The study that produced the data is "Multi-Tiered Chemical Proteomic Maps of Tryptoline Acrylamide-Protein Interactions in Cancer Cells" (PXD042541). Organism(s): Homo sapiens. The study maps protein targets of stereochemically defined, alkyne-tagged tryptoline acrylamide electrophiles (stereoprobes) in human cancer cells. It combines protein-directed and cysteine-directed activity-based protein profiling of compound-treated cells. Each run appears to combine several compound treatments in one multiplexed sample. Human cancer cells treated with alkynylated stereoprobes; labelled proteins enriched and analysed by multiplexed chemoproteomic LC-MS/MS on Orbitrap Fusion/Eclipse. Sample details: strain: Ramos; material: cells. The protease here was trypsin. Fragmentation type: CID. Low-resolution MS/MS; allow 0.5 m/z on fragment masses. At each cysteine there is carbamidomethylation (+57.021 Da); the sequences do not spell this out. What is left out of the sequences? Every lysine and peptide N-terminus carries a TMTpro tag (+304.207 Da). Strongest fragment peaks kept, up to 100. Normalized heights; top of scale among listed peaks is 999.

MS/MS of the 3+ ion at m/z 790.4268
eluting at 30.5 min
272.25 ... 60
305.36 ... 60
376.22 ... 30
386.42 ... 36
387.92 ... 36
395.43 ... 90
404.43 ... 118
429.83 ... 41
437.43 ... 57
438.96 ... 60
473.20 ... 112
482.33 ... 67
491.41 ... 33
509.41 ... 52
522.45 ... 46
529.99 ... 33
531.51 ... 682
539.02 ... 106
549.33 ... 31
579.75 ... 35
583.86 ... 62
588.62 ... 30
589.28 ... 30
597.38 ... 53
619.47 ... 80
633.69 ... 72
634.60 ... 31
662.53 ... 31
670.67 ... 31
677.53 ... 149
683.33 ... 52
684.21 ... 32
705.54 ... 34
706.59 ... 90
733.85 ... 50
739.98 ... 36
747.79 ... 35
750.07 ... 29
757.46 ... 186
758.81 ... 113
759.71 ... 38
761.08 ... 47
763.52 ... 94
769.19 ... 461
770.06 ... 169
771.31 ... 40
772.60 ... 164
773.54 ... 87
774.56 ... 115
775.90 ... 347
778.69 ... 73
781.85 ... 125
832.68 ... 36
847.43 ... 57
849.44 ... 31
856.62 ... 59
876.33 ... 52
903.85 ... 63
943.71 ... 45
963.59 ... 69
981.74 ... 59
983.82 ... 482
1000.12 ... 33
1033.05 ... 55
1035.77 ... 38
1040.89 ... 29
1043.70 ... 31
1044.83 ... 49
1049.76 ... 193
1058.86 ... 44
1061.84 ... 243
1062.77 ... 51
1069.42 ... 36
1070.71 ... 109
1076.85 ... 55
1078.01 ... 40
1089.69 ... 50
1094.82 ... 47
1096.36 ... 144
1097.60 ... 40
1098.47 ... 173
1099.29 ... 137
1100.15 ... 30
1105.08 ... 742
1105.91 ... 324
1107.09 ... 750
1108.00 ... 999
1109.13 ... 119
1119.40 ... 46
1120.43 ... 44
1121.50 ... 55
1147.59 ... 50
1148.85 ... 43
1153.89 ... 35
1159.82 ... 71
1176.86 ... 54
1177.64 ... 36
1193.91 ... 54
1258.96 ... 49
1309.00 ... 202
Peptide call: VSQSTSSLVDTSVSATSRPR
Conf.: 0.99
Calculated monoisotopic mass: 2368.2519 Da | Mass error: +2.8 ppm | Matched intensity: 27% | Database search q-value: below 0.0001 | Protein: Patatin-like phospholipase domain-containing protein 6 (PNPLA6, Q8IY17) | Organism: Homo sapiens | Observed mass: 2368.259 Da
Annotation: 272.25 is y2; 404.43 is b1; 491.41 is b2; 531.51 is y10^2; 619.47 is b3; 706.59 is b4; 757.46 is y7-NH3; 774.56 is y7; 781.85 is y15^2; 832.68 is y16^2; 981.74 is b7; 983.82 is y19^2; 1049.76 is b18^2; 1061.84 is y10; 1062.77 is y10 iso1; 1094.82 is b8; 1098.47 is b19^2; 1193.91 is b9; 1309.00 is b10